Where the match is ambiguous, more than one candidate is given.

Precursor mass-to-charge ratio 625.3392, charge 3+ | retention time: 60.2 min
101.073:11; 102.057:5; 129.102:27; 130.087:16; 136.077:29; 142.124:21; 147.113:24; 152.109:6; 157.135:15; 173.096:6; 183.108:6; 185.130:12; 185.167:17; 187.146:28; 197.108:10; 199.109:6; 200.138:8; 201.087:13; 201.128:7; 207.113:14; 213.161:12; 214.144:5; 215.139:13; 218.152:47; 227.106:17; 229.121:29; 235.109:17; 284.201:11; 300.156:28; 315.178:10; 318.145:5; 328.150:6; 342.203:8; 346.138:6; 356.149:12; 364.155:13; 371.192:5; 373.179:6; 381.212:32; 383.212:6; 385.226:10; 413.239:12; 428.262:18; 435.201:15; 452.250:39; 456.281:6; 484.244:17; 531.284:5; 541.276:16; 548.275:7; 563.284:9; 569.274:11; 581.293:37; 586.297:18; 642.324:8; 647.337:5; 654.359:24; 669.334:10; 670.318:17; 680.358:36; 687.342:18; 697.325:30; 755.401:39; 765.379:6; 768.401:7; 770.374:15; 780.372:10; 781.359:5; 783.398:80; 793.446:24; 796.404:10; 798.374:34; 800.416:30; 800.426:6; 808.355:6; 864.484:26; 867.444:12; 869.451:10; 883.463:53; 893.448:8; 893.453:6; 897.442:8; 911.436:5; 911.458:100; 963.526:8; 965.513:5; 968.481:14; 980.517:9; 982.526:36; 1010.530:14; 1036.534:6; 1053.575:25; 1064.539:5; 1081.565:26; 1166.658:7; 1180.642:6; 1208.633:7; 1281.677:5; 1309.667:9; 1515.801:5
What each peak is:
147.11  y1
218.15  y2
381.21  y3
452.25  y4
581.29  y5
680.36  y6
793.45  y7
864.48  y8
215.14  b2
428.26  b4
654.36  b6
783.40  b7
911.46  b8
1010.53  b9
1081.57  b10
129.10  y1-H2O
130.09  y1-NH3
200.14  y2-H2O
563.28  y5-H2O
765.38  b7-H2O
893.45  b8-H2O
1064.54  b10-NH3
187.15  a2
755.40  a7
883.46  a8
982.53  a9
1053.58  a10
157.14  internal AL-CO
185.13  internal AL
185.17  internal LV-CO
201.09  internal EA
207.11  internal AY-CO
213.16  internal LV
235.11  internal AY
300.16  internal VEA
315.18  internal TGR
342.20  internal LVE
413.24  internal ALVE
136.08  imm(Y)
Proposed peptides:
* LTGRPEEQVALVEAYAK, firm
Share of listed intensity explained: 61% | Bond coverage: 13 of 16 | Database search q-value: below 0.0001 | Taxon: Corynebacterium glutamicum

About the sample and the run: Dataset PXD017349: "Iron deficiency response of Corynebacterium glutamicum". Species sampled: Corynebacterium glutamicum ATCC 13032. Sample conditions: strain: ATCC 13032; genotype: wild type; material: cells; medium: glucose minimal medium; time: late exponential phase; treatment: regular iron; dose: 36 µM iron. For digestion, trypsin was used. Spectra were acquired on TripleTOF 6600.